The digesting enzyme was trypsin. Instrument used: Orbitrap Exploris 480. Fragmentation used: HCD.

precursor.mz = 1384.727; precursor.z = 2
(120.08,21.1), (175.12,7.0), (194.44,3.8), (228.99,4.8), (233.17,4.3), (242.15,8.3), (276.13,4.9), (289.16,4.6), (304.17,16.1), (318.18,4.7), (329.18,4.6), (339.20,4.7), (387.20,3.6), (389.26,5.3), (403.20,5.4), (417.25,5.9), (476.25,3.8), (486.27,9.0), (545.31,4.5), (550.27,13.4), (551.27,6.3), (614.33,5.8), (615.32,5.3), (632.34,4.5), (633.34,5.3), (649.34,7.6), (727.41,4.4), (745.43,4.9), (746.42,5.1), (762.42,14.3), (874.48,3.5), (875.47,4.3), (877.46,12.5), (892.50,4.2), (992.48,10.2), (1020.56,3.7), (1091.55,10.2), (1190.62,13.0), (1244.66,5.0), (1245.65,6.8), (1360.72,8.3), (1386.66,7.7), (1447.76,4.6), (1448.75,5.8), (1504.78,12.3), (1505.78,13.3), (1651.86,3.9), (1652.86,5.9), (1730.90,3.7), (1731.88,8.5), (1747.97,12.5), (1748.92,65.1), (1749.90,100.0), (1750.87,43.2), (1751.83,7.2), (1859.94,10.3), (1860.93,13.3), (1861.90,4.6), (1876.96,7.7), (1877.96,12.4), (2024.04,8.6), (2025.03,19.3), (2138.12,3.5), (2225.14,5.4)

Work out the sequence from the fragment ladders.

Neutral mass 2767.439 Da (precursor m/z 1384.727, 2+).

The y series is read from the C-terminus and starts from water plus a proton (19.018):
y1 175.12: +156.10 = R
y2 289.16: +114.04 = N
y3 403.20: +114.04 = N
y4 550.27: +147.07 = F
y5 649.34: +99.07 = V
y6 762.42: +113.08 = L/I
y7 877.46: +115.04 = D
y8 992.48: +115.02 = tentatively D
y9 1091.55: +99.07 = V
y10 1190.62: +99.07 = V
y12 1360.72: +170.10 = tentatively A + V, or G + L/I, order unknown
y13 1447.76: +87.04 = S
y14 1504.78: +57.02 = G
y15 1651.86: +147.08 = F
y16 1748.92: +97.06 = P
y17 1876.96: +128.04 = Q
y18 2024.04: +147.08 = F
Last y ion to whole peptide (MH+): 744.41 = an unassigned stretch

b series, read from the N-terminus, starting from a proton (1.007):
b ion 304.17: +303.16 = tentatively F + R, order unknown
b ion 417.25: +113.08 = L/I
b ion 545.31: +128.06 = Q
b ion 632.34: +87.03 = S
b ion 745.43: +113.09 = L/I
b ion 892.50: +147.07 = F
b ion 1020.56: +128.06 = Q

Together the steps give {303.16}LQSLFQPFGS{170.10}VV{115.02}DLVFNNR, with each open stretch written as its mass. Each L may be isoleucine.

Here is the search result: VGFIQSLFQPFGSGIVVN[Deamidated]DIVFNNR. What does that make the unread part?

VGF weighs 303.158, for the gap of 303.16.
GI weighs 170.106, for the gap of 170.10.
N[Deamidated] weighs 115.027, for the gap of 115.02.
The whole peptide comes to 2767.433 Da, against 2767.439 measured.

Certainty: 0.99
Peak assignments: 120.08 F immonium, 175.12 y1+, 242.15 int IQ, 276.13 int FQ, 289.16 y2+, 304.17 b3+, 318.18 int GFI, 329.18 int IQS, 389.26 a4+, 403.20 y3+, 417.25 b4+, 476.25 int FIQS, 486.27 int LFQP, 545.31 b5+, 550.27 y4+, 614.33 b6-H2O+, 615.32 b6-NH3+, 632.34 b6+, 649.34 y5+, 727.41 b7-H2O+, 745.43 b7+, 762.42 y6+, 874.48 b8-H2O+, 875.47 b8-NH3+, 877.46 y7+, 892.50 b8+, 992.48 y8+, 1020.56 b9+, 1091.55 y9+, 1190.62 y10+, 1360.72 y12+, 1447.76 y13+, 1448.75 b14-NH3+, 1504.78 y14+, 1505.78 y14+ iso1, 1651.86 y15+, 1652.86 y15+ iso1, 1730.90 y16-H2O+, 1731.88 y16-NH3+, 1748.92 y16+, 1859.94 y17-NH3+, 1876.96 y17+, 1877.96 y17+ iso1, 2024.04 y18+, 2025.03 y18+ iso1